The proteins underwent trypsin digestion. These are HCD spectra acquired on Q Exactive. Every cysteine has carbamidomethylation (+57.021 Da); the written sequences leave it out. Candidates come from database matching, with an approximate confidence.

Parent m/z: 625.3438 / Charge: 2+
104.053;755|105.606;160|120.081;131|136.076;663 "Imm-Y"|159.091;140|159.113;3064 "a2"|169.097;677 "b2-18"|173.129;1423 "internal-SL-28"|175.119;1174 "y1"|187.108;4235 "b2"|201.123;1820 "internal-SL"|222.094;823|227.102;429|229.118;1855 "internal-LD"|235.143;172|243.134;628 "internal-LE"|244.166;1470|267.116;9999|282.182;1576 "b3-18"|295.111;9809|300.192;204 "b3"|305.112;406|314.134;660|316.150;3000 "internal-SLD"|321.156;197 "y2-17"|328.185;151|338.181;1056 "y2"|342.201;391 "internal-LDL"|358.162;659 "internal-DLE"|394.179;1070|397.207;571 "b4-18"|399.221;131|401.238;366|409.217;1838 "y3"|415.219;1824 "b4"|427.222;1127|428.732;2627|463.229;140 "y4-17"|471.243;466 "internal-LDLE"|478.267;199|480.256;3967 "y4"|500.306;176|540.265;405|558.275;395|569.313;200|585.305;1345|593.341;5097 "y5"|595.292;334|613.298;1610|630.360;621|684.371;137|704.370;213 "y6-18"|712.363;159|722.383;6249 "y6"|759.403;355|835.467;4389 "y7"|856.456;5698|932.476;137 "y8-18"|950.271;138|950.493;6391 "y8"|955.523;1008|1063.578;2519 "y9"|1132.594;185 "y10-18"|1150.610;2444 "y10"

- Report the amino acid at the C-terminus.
  Arginine, i.e. R.

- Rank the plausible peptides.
  VSLDLEIAAYR 0.99
Looks chimeric with: MYVPESLWPK (2+), giving y2 = 244.17, b2 = 295.11, b3 = 394.18, y5 = 630.36, y6 = 759.40, y7 = 856.46, y8 = 955.52